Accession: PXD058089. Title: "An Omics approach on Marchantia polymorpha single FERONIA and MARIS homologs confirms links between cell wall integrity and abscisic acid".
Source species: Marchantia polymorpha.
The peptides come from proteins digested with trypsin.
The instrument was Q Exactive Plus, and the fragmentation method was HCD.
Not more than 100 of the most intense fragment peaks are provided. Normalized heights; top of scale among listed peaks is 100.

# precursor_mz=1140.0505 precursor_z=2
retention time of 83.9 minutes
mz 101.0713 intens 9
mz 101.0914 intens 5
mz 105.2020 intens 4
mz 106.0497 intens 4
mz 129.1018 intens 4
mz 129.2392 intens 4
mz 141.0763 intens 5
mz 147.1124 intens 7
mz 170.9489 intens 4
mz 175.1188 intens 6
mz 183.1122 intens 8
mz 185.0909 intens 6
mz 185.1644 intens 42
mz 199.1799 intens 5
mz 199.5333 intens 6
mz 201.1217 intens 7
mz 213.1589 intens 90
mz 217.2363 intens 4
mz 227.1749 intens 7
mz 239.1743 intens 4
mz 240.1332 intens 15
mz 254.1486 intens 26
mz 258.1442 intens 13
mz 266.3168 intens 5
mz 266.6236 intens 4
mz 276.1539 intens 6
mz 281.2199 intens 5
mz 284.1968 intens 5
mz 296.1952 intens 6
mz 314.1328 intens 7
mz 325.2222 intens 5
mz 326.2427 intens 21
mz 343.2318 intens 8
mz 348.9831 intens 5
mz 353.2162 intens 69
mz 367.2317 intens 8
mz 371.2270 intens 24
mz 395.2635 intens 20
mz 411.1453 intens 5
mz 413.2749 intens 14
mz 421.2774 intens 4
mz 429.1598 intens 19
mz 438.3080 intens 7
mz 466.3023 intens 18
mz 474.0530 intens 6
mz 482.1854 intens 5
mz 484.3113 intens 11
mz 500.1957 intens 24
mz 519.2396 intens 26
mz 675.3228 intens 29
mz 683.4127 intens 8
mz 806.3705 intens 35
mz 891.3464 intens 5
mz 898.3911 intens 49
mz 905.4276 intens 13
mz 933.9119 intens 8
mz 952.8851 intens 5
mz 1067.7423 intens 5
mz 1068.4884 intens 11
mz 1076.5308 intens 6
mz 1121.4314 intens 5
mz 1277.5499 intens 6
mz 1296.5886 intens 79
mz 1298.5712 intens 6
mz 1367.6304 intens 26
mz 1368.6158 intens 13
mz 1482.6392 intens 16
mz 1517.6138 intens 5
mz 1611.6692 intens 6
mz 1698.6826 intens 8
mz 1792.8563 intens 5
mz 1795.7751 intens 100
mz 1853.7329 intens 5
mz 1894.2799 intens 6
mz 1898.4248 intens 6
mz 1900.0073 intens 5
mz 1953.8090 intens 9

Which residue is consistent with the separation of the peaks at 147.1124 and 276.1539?
The gap equals 129.0415 and corresponds to glutamate (E), which has a residue mass of 129.0426.

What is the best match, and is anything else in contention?
VIISAPSEDAPMYVMGVNEEK - confident, 99%

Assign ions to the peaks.
129.10 = y1-H2O; 147.11 = y1; 183.11 = internal-IS-H2O; 185.09 = internal-PS; 185.16 = a2; 199.18 = internal-II-CO; 201.12 = internal-IS; 213.16 = b2; 227.17 = internal-II; 258.14 = y2-H2O; 276.15 = y2; 314.13 = internal-PSE; 326.24 = b3; 395.26 = b4-H2O; 413.27 = b4; 429.16 = internal-PSED; 466.30 = b5-H2O; 484.31 = b5; 500.20 = internal-PSEDA; 519.24 = y4; 675.32 = y6; 806.37 = y7; 898.39 = y16^2; 905.43 = y8; 933.91 = y17^2; 1068.49 = y9; 1296.59 = y11; 1367.63 = y12; 1482.64 = y13; 1795.78 = y16

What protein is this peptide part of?
Glyceraldehyde-3-phosphate dehydrogenase (AXG93_4666s1030, A0A176W3A2), residues 211 to 231 (not unique: other genes encoding it, 1).

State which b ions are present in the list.
b2, b3, b4 and b5.

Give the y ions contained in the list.
y1, y2, y4, y6, y7, y8, y9, y11, y12, y13, y16 and y17.

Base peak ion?
m/z 1795.7751 is y16: the last 16 residues (PSEDAPMYVMGVNEEK), charge 1+.